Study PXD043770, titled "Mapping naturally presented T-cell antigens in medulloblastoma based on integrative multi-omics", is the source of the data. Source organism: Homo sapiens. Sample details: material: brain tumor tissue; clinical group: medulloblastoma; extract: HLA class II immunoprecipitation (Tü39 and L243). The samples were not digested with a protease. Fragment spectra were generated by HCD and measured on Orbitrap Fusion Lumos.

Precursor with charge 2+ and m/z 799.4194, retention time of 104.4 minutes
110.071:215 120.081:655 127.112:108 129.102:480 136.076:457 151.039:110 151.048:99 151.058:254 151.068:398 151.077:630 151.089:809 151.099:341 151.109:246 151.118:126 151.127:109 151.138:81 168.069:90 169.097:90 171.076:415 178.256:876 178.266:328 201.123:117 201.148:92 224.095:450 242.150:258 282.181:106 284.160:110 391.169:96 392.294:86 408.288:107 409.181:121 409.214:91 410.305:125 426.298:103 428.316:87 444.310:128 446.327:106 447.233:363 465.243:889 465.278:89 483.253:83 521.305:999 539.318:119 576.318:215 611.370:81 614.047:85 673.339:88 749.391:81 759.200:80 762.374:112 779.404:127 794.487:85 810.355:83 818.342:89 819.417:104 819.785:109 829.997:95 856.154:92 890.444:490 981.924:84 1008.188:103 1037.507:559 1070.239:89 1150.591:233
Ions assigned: 169.097: b2, 282.181: b3, 576.318: b5, 762.374: b7, 890.444: b8, 1037.507: b9, 1150.591: b10, 819.417: y7-NH3, 151.089: b2-H2O, 120.081: imm F
Shortlist:
* APLFFADQFLQLST - near certain
Modified residues: none | Theoretical neutral mass: 1596.8188 Da | Intensity explained: 23% | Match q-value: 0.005 | From protein: Lysosomal alpha-glucosidase (GAA, P10253) | Observed mass: 1596.824 Da | Residues whose order the peaks leave open: A1-P2, A6-D7, Q11-T14